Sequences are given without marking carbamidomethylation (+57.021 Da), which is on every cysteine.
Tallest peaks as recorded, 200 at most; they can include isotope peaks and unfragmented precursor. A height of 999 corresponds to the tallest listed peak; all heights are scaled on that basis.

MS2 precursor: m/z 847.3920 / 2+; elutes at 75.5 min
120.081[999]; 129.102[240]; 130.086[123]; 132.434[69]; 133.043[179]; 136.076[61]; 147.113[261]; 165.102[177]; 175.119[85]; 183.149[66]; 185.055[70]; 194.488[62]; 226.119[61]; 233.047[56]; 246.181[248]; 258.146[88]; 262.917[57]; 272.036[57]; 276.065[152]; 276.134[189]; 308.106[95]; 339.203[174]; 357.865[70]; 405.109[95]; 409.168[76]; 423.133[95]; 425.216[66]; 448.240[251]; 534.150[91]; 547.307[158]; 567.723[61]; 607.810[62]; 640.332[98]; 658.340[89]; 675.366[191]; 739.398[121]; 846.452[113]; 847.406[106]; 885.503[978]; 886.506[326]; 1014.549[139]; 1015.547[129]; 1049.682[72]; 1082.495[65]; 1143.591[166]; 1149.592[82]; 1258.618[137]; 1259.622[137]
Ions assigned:
mz,ion
120.081,immonium F
885.503,y(8)
886.506,y(8) 13C
147.113,y(1)
448.240,y(4)
246.181,y(2)
129.102,y(1)-H2O
675.366,y(6)
276.134,b(3)
133.043,immonium C(cam)
339.203,internal-PIQ
1143.591,y(10)
547.307,y(5)
276.065,internal-CD
1014.549,y(9)
1258.618,y(11)
1259.622,y(11) 13C
1015.547,y(9) 13C
130.086,y(1)-NH3
640.332,internal-PIQVSD
308.106,internal-FC
405.109,internal-CDE
423.133,internal-FCD
534.150,internal-CDEE
658.340,y(6)-NH3
Proposed peptide: GAFCDEEPIQVSDVK (prob. 0.99)
Modified residues: only the fixed ones
Monoisotopic mass: 1692.7665 Da
Precursor error: +1.7 ppm
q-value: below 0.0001
Order taken from the database: G1-F3, P8-I9, S12-D13

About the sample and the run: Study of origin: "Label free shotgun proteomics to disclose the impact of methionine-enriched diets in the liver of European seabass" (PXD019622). Source species: Dicentrarchus labrax. Conditions of this sample: material: liver; time: 85 days of feeding. The proteins underwent trypsin digestion. The experiment used Q Exactive as its mass spectrometer.